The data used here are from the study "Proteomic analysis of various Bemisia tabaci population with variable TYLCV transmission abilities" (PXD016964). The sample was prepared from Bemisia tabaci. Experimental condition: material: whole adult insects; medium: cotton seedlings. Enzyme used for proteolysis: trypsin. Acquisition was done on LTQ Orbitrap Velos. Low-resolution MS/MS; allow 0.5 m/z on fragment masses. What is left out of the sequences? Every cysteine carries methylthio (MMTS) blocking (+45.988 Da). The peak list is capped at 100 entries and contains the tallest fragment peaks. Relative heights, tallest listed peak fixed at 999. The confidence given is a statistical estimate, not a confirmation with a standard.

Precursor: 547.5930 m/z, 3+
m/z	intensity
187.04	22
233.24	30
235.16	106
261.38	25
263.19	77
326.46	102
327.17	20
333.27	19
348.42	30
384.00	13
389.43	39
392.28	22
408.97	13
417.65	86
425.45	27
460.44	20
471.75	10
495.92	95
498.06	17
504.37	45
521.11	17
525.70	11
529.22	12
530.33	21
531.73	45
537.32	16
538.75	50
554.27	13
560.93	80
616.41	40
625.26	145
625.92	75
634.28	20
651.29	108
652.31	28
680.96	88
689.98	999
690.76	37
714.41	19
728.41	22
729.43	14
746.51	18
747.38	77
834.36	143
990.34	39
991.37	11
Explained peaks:
y11++: 689.98
y10++: 625.26
y5: 651.29
a2: 235.16
y5++: 326.46
b8++: 495.92
y11-H2O++: 680.96
y10+++: 417.65
y9++: 560.93
b2: 263.19
y8++: 504.37
y3: 425.45
b3: 392.28
Candidates, best first:
- CLEEIKLDPESYR [very strong]
Mods: only the fixed ones | Chemical formula: C70H113N17O24S2 | Monoisotopic mass: 1639.7586 Da | Mass error: -0.9 ppm | Bond coverage: 6 of 12 | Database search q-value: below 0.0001 | Protein's organism: Bemisia tabaci | Neutral mass: 1639.757 Da